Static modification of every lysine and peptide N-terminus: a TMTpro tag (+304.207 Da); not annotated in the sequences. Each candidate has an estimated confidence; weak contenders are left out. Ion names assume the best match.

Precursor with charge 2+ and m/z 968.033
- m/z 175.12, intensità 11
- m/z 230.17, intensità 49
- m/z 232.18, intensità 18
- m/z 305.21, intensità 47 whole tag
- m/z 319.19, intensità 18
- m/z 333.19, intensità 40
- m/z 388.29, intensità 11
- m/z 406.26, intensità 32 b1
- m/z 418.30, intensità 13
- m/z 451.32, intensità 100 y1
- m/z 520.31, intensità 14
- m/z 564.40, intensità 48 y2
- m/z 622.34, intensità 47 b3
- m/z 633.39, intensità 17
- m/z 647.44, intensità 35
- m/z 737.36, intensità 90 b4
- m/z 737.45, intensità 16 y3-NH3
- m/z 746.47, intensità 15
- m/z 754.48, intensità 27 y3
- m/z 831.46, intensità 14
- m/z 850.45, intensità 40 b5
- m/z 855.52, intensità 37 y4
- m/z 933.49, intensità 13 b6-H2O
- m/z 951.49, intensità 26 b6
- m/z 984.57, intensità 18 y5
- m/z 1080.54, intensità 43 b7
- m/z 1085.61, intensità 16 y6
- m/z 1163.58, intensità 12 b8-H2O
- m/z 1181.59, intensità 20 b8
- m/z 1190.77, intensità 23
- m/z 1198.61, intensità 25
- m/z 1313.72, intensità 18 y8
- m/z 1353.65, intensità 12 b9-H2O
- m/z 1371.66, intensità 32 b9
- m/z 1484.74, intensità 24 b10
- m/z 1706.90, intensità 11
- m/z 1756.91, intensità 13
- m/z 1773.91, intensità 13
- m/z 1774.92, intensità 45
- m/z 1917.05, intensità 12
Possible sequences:
* TTDDLTETW(+3.99)LK (prob. 0.90)
Monoisotopic mass: 1934.0494 Da | Explained intensity: 64% | Backbone bonds with an ion: 9 of 10 | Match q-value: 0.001 | Source protein: Glia maturation factor gamma (Gmfg, Q9ERL7) | Position in protein: 125-135 | Organism: Mus musculus | Precursor neutral mass: 1934.051 Da

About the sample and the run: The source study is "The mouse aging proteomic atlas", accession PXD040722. The sample under study is from Mus musculus. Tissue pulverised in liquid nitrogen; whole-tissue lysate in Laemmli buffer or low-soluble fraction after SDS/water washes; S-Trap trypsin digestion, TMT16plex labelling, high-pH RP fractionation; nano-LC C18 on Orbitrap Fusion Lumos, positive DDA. Conditions of this sample: strain: C57BL/6J; genotype: wild type; mixed in run: ages 6, 15, 24 and 30 months. Digestion: trypsin. Spectrometer: Orbitrap Fusion Lumos.